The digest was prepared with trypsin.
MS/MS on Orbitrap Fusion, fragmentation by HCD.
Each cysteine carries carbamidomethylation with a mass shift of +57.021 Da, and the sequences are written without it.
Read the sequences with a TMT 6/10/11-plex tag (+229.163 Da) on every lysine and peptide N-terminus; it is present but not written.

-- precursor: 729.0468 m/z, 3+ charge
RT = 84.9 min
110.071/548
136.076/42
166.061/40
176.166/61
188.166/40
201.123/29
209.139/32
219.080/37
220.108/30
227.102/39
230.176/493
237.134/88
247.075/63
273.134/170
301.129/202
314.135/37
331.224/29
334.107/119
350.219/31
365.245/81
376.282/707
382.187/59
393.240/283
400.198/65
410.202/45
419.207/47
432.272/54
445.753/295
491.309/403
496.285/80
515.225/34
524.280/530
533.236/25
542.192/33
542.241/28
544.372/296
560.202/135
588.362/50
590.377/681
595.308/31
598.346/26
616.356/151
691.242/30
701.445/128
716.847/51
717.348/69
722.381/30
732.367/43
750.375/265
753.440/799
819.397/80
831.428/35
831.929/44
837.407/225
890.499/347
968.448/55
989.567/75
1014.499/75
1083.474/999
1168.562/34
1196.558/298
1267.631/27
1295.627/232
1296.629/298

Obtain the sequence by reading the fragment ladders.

Precursor at m/z 729.0468 and 3+, hence neutral mass 2184.119 Da.

y series from the C-terminal end, starting value H2O + H+ (19.018):
y1 376.282: +357.264 = K(+229.16)
y2 491.309: +115.027 = D
y3 590.377: +99.068 = V
y4 753.440: +163.063 = Y
y5 890.499: +137.059 = H
y6 989.567: +99.068 = V
Step from the last y ion to MH+: 1195.56 = a gap of unknown composition

b-ion ladder, read starting at the N-terminus, from a single proton (1.007):
b1 393.240: +392.233 = Y with the terminal +229.16
b2 524.280: +131.040 = M
b4 750.375: +226.095 = a gap that could be E + P
b5 837.407: +87.032 = S
b6 968.448: +131.041 = M
b7 1083.474: +115.026 = D
b8 1196.558: +113.084 = L/I
b9 1295.627: +99.069 = V

These steps get as far as YM[226.095 Da]SMDLVHYVDK, leaving the gaps open. I and L are not distinguished.

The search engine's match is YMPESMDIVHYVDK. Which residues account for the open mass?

- PE: calculated 226.095, observed 226.095
Whole peptide: calculated 2184.100 Da, measured 2184.119.

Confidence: very strong, 99%
Fragment matches: immonium H 110.071, immonium Y 136.076, int(VH-CO) 209.139, int(SM) 219.080, int(PE) 227.102, int(VH) 237.134, int(MD) 247.075, int(HY-CO) 273.134, int(HY) 301.129, int(PES) 314.135, int(SMD) 334.107, int(IVH) 350.219, a1 365.245, y1 376.282, b1 393.240, int(VHY) 400.198, y5++ 445.753, y2 491.309, a2 496.285, int(HYVD) 515.225, b2 524.280, int(PESMD) 560.202, y3 590.377, b10++ 716.847, b10++ isotope 717.348, a4 722.381, b4-H2O 732.367, b4 750.375, y4 753.440, b5-H2O 819.397, y12++ 831.428, y12++ isotope 831.929, b5 837.407, y5 890.499, b6 968.448, y6 989.567, b7 1083.474, a8 1168.562, b8 1196.558, a9 1267.631, b9 1295.627, b9 isotope 1296.629